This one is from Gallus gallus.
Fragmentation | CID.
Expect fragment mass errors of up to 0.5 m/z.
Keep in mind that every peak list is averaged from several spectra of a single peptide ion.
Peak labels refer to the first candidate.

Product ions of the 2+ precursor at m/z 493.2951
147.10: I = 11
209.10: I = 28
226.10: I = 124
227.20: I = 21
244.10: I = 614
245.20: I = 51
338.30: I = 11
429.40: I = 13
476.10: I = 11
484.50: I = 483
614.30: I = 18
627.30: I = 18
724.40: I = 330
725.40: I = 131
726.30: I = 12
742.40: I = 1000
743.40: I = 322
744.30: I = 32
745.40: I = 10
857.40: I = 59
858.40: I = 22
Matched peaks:
147.10,y(1) +K
244.10,y(2) +P
857.40,y(7)
627.30,b(5)
742.40,b(6) +D
226.10,y(2)-H2O
724.40,b(6)-H2O
484.50,precursor-H2O 2+
725.40,b(6)-H2O 13C
743.40,b(6) 13C
858.40,y(7) 13C
Putative IDs:
1. KIAWKDPK 0.99
Matched intensity: 94%; Protein: Vitellogenin-2 (VTG2, P02845); Position in protein: 524-531; Organism: Gallus gallus; Order not shown by the fragments: I2-K5